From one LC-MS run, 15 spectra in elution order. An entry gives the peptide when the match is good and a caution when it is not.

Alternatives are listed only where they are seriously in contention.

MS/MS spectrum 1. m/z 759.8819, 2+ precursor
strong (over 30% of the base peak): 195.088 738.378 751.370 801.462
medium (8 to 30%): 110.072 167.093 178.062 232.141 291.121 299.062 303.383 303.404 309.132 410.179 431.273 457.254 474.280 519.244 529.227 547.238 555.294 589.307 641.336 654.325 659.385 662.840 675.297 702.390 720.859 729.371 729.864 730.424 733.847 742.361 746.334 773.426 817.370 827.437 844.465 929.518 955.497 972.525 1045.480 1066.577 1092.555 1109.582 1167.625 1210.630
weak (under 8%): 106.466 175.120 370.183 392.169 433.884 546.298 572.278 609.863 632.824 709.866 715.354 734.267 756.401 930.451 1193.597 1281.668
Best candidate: GHNTHQAAIDAK[Carbamyl]GR
Estimated confidence: 80%
Also possible: none in contention
Labelled peaks: 110.072 is imm H; 167.093 is a2; 175.120 is y1; 195.088 is b2; 232.141 is y2; 291.121 is b3-18; 309.132 is b3; 392.169 is b4-18; 410.179 is b4; 457.254 is y4-17; 474.280 is y4; 519.244 is a5; 529.227 is b5-18; 547.238 is b5; 555.294 is y10^2; 572.278 is y5-17; 589.307 is y5; 654.325 is y12-17^2; 662.840 is y12^2; 675.297 is b6; 702.390 is y6; 746.334 is b7; 751.370 is parent-17^2; 756.401 is y7-17; 773.426 is y7; 817.370 is b8; 827.437 is y8-17; 844.465 is y8; 930.451 is b9; 955.497 is y9-17; 972.525 is y9; 1045.480 is b10; 1092.555 is y10-17; 1109.582 is y10; 1193.597 is y11-17; 1210.630 is y11

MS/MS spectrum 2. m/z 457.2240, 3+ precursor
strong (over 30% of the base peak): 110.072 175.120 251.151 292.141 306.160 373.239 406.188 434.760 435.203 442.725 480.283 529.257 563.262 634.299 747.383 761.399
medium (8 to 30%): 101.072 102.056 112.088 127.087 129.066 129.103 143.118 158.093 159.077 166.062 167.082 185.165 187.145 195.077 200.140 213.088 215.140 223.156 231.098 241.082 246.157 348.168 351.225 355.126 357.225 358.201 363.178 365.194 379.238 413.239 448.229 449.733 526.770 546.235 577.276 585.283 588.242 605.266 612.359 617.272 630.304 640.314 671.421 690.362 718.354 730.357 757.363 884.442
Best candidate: EENLHIAQEMR
Estimated confidence: 99%
Also possible: none in contention
Chemical formula: C56H92N18O20S
Calculated monoisotopic mass: 1368.6456 Da
Precursor mass error: +3.3 ppm
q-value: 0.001
Labelled peaks: 101.072 is imm Q; 102.056 is a1; 110.072 is imm H; 112.088 is imm R-17; 158.093 is y1-17; 175.120 is y1; 223.156 is internal LH-28; 231.098 is a2; 241.082 is b2-18; 251.151 is internal LH; 306.160 is y2; 355.126 is b3-18; 365.194 is y6-18^2; 435.203 is y3; 442.725 is y7^2; 546.235 is y4-17; 563.262 is y4; 605.266 is b5-18; 617.272 is y5-17; 634.299 is y5; 718.354 is b6-18; 730.357 is y6-17; 747.383 is y6; 884.442 is y7

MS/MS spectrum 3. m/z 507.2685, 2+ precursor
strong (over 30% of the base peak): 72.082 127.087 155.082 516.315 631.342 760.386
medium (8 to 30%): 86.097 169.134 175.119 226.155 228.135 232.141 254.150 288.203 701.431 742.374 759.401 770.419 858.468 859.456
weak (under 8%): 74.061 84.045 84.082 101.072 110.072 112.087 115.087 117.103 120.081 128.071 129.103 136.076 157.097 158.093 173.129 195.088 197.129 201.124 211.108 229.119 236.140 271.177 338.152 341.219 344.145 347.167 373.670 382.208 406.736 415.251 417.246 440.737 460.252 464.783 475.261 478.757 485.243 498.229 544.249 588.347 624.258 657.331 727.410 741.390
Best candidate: GPVQ[Deamidated]DVEIR
Estimated confidence: 99%
Also possible: none in contention
Chemical formula: C43H72N12O16
Calculated monoisotopic mass: 1012.5189 Da
Precursor mass error: +3.5 ppm
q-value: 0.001
Labelled peaks: 72.082 is imm V; 84.045 is imm E-18; 86.097 is imm L/I; 112.087 is imm R-17; 127.087 is a2; 155.082 is b2; 158.093 is y1-17; 169.134 is internal PV-28; 175.119 is y1; 197.129 is internal PV; 201.124 is internal VQ[Deamidated]-28; 226.155 is a3; 229.119 is internal VQ[Deamidated]; 236.140 is b3-18; 254.150 is b3; 271.177 is y2-17; 288.203 is y2; 344.145 is internal VQ[Deamidated]D; 417.246 is y3; 478.757 is y8^2; 516.315 is y4; 631.342 is y5; 742.374 is y6-18; 760.386 is y6; 859.456 is y7

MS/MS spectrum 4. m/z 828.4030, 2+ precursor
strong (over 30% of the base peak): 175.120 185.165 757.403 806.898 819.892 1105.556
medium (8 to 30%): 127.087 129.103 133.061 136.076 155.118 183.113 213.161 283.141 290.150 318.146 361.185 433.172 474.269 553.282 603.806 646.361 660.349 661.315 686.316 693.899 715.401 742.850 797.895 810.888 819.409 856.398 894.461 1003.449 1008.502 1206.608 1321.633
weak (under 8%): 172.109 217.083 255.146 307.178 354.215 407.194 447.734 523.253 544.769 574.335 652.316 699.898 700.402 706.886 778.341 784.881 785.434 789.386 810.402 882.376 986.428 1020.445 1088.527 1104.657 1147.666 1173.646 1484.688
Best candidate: K[Carbamyl]YDTPNHPWIGER
Estimated confidence: 55%
Also possible: [Carbamyl]-KYDTPNHPWIGER (confidence 35%)
The doubt is over which residue is modified.
Labelled peaks (best match): 136.076 is imm Y; 175.120 is y1; 217.083 is internal DT; 307.178 is a2; 318.146 is b2-17; 361.185 is y3; 433.172 is b3-17; 447.734 is y7^2; 474.269 is y4; 544.769 is y9-17^2; 553.282 is y9^2; 603.806 is y10^2; 652.316 is y11-18^2; 660.349 is y5; 661.315 is y11^2; 742.850 is y12^2; 757.403 is y6; 819.892 is parent-17^2; 882.376 is b7-17; 894.461 is y7; 1008.502 is y8; 1088.527 is y9-17; 1105.556 is y9; 1206.608 is y10; 1321.633 is y11; 1484.688 is y12

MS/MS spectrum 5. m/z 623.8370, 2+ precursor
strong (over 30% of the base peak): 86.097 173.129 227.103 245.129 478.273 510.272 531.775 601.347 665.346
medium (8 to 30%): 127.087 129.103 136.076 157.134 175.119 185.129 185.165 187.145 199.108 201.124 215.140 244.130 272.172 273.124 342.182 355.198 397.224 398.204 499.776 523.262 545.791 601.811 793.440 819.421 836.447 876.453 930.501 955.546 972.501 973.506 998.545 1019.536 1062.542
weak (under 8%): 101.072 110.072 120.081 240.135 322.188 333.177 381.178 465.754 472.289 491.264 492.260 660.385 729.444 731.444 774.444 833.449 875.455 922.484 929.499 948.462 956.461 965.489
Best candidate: IAPEK[Carbamyl]PM[Oxidation]VFR
Estimated confidence: 85%
Also possible: none in contention
Chemical formula: C56H91N15O15S
Calculated monoisotopic mass: 1245.6540 Da
Precursor mass error: +4.4 ppm
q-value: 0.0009
Labelled peaks: 86.097 is imm L/I; 120.081 is imm F; 157.134 is a2; 175.119 is y1; 185.129 is b2; 322.188 is y2; 333.177 is y5^2; 398.204 is internal PEK[Carbamyl]; 499.776 is y8-64^2; 523.262 is y8-17^2; 531.775 is y8^2; 601.347 is y5-64; 665.346 is y5; 819.421 is y6-17; 836.447 is y6; 948.462 is y7-17; 965.489 is y7; 998.545 is y8-64; 1062.542 is y8

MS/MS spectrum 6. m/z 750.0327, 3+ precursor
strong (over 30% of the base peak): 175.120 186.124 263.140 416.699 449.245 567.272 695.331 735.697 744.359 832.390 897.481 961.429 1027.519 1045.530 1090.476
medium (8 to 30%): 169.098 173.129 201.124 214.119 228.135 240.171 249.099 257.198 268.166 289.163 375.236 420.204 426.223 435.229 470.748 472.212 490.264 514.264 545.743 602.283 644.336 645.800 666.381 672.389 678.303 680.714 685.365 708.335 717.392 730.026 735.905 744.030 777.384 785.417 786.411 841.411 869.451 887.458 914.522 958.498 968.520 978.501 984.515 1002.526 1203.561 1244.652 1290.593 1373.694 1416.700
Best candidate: K[Carbamyl]RDLETTASIEEHQFMNR
Estimated confidence: 85%
Also possible: none in contention
Chemical formula: C93H150N30O33S
Calculated monoisotopic mass: 2247.0702 Da
Precursor mass error: +2.7 ppm
Labelled peaks: 173.129 is internal SI-28; 175.120 is y1; 201.124 is internal SI; 289.163 is y2; 416.699 is y6^2; 420.204 is y3; 435.229 is b7-18^2; 470.748 is b8-18^2; 472.212 is y7-18^2; 514.264 is b9-18^2; 545.743 is y8^2; 567.272 is y4; 602.283 is y9^2; 644.336 is b11^2; 645.800 is y10^2; 678.303 is y5-17; 685.365 is b5; 695.331 is y5; 744.030 is parent-18^3; 744.359 is parent-17^3; 777.384 is b13^2; 786.411 is b6; 832.390 is y6; 841.411 is b14^2; 869.451 is b7-18; 887.458 is b7; 958.498 is b8; 961.429 is y7; 1027.519 is b9-18; 1045.530 is b9; 1090.476 is y8; 1203.561 is y9; 1290.593 is y10; 1416.700 is b12

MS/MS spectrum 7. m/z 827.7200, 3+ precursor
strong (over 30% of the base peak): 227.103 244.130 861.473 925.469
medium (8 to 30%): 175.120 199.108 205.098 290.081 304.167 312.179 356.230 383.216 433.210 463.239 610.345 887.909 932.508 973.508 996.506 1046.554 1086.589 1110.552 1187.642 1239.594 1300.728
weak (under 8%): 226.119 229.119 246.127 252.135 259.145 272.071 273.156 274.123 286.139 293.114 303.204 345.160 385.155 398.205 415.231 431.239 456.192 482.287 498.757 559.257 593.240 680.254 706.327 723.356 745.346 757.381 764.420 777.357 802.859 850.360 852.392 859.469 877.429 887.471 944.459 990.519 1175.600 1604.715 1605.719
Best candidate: FGVEC[Carbamidomethyl]IAVDSYENAPAM[Oxidation]QVAHR selected as M+1
Estimated confidence: 99%
Also possible: none in contention
Chemical formula: C106H162N30O35S2
Calculated monoisotopic mass: 2479.1260 Da
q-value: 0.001
Labelled peaks: 175.120 is y1; 205.098 is b2; 286.139 is internal GVE; 304.167 is b3; 312.179 is y2; 345.160 is internal C[Carbamidomethyl]IA; 383.216 is y3; 431.239 is y8-64^2; 433.210 is b4; 463.239 is y8^2; 482.287 is y4; 498.757 is y9^2; 593.240 is b5; 610.345 is y5; 706.327 is b6; 745.346 is y13^2; 757.381 is y6; 764.420 is y7-64; 777.357 is b7; 802.859 is y14^2; 852.392 is y15^2; 861.473 is y8-64; 887.909 is y16^2; 925.469 is y8; 932.508 is y9-64; 944.459 is y17^2; 996.506 is y9; 1046.554 is y10-64; 1110.552 is y10; 1175.600 is y11-64; 1239.594 is y11; 1604.715 is y14; 1605.719 is y14 isotope

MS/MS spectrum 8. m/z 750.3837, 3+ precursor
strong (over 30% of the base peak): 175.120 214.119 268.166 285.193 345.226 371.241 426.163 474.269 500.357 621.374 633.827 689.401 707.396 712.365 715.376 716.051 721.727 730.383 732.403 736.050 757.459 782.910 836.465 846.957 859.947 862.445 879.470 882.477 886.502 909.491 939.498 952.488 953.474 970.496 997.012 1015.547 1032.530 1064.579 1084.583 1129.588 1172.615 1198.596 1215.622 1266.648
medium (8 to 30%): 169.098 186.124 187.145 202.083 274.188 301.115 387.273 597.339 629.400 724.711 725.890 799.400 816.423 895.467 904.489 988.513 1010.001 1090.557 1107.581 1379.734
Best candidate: unidentified

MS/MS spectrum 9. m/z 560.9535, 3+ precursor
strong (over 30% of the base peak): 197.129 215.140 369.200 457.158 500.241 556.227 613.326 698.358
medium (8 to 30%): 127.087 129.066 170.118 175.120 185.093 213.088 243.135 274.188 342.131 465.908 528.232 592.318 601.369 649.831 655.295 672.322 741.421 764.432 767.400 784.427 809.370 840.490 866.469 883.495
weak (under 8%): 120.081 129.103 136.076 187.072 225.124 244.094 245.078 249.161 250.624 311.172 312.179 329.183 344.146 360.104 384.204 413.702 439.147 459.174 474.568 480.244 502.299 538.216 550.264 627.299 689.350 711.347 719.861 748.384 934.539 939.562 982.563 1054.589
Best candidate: unknown

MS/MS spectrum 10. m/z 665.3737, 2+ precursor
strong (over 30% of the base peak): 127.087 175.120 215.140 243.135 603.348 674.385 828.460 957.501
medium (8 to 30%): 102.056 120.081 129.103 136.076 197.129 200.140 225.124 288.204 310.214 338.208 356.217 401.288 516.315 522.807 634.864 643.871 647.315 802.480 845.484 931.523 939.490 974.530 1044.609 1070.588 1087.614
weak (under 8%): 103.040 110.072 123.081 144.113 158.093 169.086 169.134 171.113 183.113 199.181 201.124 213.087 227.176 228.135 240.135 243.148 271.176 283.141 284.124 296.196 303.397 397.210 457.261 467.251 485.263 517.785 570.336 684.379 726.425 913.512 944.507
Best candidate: ELLD[Carbamidomethyl]KASDLLR
Estimated confidence: 75%
Also possible: none in contention
Labelled peaks: 102.056 is a1; 158.093 is y1-17; 175.120 is y1; 199.181 is internal LL-28; 200.140 is internal KA; 215.140 is a2; 225.124 is b2-18; 227.176 is internal LL; 243.135 is b2; 271.176 is y2-17; 288.204 is y2; 338.208 is b3-18; 356.217 is b3; 401.288 is y3; 516.315 is y4; 603.348 is y5; 674.385 is y6; 802.480 is y7; 957.501 is y8-17; 974.530 is y8; 1070.588 is y9-17; 1087.614 is y9

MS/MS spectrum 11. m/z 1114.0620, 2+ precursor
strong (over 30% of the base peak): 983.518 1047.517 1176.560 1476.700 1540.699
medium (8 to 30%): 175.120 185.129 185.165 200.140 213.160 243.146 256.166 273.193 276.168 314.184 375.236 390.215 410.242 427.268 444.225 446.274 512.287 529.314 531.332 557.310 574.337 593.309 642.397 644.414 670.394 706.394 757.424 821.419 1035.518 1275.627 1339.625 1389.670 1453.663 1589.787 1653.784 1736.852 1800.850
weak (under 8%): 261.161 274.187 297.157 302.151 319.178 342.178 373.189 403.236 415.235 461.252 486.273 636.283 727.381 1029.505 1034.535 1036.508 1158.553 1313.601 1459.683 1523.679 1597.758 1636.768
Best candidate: LAAK[Carbamyl]FLSNYEPEDIM[Oxidation]AVTR
Estimated confidence: 90%
Also possible: none in contention
Chemical formula: C98H155N25O32S
Calculated monoisotopic mass: 2226.0991 Da
Precursor mass error: +4.7 ppm
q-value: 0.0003
Labelled peaks: 175.120 is y1; 185.129 is b2; 243.146 is internal AK[Carbamyl]; 256.166 is b3; 261.161 is internal FL; 276.168 is y2; 314.184 is internal AAK[Carbamyl]; 319.178 is internal K[Carbamyl]F; 375.236 is y3; 390.215 is internal AK[Carbamyl]F; 410.242 is b4-17; 427.268 is b4; 446.274 is y4; 461.252 is internal AAK[Carbamyl]F; 529.314 is y5-64; 557.310 is b5-17; 574.337 is b5; 593.309 is y5; 642.397 is y6-64; 670.394 is b6-17; 706.394 is y6; 757.424 is b7-17; 821.419 is y7; 983.518 is y9-64; 1029.505 is y9-18; 1034.535 is b9-17; 1047.517 is y9; 1158.553 is y10-18; 1176.560 is y10; 1275.627 is y11-64; 1339.625 is y11; 1389.670 is b12-17; 1453.663 is y12; 1476.700 is y13-64; 1523.679 is y13-17; 1540.699 is y13; 1589.787 is y14-64; 1636.768 is y14-17; 1653.784 is y14; 1736.852 is y15-64; 1800.850 is y15

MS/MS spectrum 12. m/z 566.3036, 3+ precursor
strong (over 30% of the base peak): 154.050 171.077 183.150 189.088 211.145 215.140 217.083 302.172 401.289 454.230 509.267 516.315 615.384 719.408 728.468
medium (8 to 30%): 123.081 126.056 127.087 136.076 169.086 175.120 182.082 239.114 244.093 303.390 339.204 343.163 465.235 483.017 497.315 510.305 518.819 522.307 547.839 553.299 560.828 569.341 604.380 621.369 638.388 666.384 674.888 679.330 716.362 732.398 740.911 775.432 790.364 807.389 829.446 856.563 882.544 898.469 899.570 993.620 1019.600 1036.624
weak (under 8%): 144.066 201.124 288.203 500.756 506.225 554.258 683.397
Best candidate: SEDDLTHK[Carbamyl]LVDIIR
Estimated confidence: 75%
Also possible: none in contention
Labelled peaks: 175.120 is y1; 189.088 is a2; 217.083 is b2; 288.203 is y2; 401.289 is y3; 510.305 is y8-17^2; 516.315 is y4; 518.819 is y8^2; 560.828 is y9-17^2; 569.341 is y9^2; 615.384 is y5; 674.888 is y11-17^2; 683.397 is y11^2; 728.468 is y6; 732.398 is y12-17^2; 740.911 is y12^2; 882.544 is y7-17; 899.570 is y7; 1019.600 is y8-17; 1036.624 is y8

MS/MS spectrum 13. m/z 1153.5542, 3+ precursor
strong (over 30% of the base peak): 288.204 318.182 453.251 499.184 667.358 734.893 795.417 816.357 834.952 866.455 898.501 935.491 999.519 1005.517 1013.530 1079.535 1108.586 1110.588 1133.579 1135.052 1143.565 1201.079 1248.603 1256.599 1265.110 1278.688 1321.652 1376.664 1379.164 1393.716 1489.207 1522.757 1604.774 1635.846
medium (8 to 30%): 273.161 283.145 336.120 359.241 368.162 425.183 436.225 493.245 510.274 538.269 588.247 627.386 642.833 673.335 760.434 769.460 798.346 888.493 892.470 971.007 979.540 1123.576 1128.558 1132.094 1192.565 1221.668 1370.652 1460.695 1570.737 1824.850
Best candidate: LGFYGYDLQDQC[Carbamidomethyl]GASNSLAIRN[Deamidated]DEAAPLELR selected as M+1
Estimated confidence: 90%
Also possible: none in contention
Chemical formula: C149H229N41O52S
Calculated monoisotopic mass: 3456.6256 Da
Labelled peaks: 288.204 is y2; 318.182 is b3; 336.120 is internal GYD; 368.162 is internal GFY; 425.183 is internal GFYG; 499.184 is internal YGYD; 510.274 is a5; 538.269 is b5; 627.386 is y5; 642.833 is y11^2; 734.893 is y13^2; 769.460 is y7; 798.346 is b7-18; 816.357 is b7; 834.952 is y15^2; 898.501 is y8; 935.491 is y17^2; 971.007 is y18^2; 999.519 is y19^2; 1013.530 is y9; 1079.535 is y20^2; 1128.558 is y10; 1135.052 is y21-17^2; 1143.565 is y21^2; 1192.565 is y22-17^2; 1201.079 is y22^2; 1256.599 is y23-17^2; 1265.110 is y23^2; 1321.652 is y24^2; 1370.652 is y25-17^2; 1379.164 is y25^2; 1460.695 is y26^2; 1489.207 is y27^2; 1570.737 is y28^2

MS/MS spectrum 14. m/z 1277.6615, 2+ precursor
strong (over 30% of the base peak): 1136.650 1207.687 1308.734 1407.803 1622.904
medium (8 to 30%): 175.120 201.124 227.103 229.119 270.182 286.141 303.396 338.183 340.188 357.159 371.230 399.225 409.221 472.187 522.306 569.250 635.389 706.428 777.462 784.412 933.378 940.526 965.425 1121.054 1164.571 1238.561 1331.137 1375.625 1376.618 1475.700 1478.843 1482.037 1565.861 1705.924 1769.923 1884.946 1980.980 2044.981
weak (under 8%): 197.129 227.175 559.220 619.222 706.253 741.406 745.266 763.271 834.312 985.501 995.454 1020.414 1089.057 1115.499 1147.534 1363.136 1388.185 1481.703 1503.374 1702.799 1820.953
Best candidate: LISPVC[Carbamidomethyl]DM[Oxidation]GSAVTAPVYAAILAYR
Estimated confidence: 99%
Also possible: none in contention
Chemical formula: C114H184N28O34S2
Calculated monoisotopic mass: 2553.2971 Da
Precursor mass error: +4.4 ppm
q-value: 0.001
Labelled peaks: 175.120 is y1; 197.129 is internal PV; 201.124 is internal IS; 227.175 is b2; 338.183 is y2; 357.159 is internal PVC[Carbamidomethyl]; 409.221 is y3; 472.187 is internal PVC[Carbamidomethyl]D; 522.306 is y4; 619.222 is internal PVC[Carbamidomethyl]DM[Oxidation]; 635.389 is y5; 706.428 is y6; 777.462 is y7; 940.526 is y8; 1089.057 is y21-64^2; 1121.054 is y21^2; 1136.650 is y10; 1164.571 is y22^2; 1207.687 is y11; 1308.734 is y12; 1407.803 is y13; 1478.843 is y14; 1565.861 is y15; 1622.904 is y16; 1705.924 is y17-64; 1769.923 is y17; 1820.953 is y18-64; 1884.946 is y18; 1980.980 is y19-64; 2044.981 is y19

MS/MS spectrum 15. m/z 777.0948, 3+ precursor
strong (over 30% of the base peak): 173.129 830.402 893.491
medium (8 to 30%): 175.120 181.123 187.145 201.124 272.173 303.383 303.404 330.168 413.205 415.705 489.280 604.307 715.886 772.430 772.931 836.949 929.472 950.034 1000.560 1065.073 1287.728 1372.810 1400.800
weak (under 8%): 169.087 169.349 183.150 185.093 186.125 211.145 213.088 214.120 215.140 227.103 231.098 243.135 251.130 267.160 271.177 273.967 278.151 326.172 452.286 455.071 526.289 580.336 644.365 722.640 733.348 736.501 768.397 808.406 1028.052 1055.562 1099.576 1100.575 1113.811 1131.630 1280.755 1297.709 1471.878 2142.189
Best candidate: SIETILEIPIVGIVPEDTNVR with a sodium ion in place of a proton (+21.982 Da) (unlocalised)
Estimated confidence: 90%
Also possible: none in contention
Labelled peaks: 173.129 is a2; 175.120 is y1; 183.150 is internal IP-28; 186.125 is internal NV-28; 187.145 is internal TI-28; 201.124 is b2; 211.145 is internal IP; 213.088 is internal ET-18; 214.120 is internal NV; 215.140 is internal TI; 227.103 is internal PE; 231.098 is internal ET; 243.135 is internal IE; 326.172 is internal VPE; 330.168 is b3; 413.205 is b4-18; 415.705 is y7^2; 489.280 is y4; 526.289 is b5-18; 604.307 is y5; 733.348 is y6; 808.406 is b7; 830.402 is y7; 836.949 is y15^2; 893.491 is y16^2; 929.472 is y8; 950.034 is y17^2; 1000.560 is y18^2; 1065.073 is y19^2; 1099.576 is y10; 1100.575 is y10 isotope; 1131.630 is b10; 1287.728 is b12; 1372.810 is a13; 1400.800 is b13

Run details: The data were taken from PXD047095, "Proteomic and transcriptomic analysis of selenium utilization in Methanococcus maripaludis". The sample was prepared from Methanococcus maripaludis. Sample conditions: strain: JJ (DSM 2067); genome: CP026606; material: cells; medium: McSe medium. The protease here was trypsin. Fragmentation was carried out by HCD, with Q Exactive as the instrument.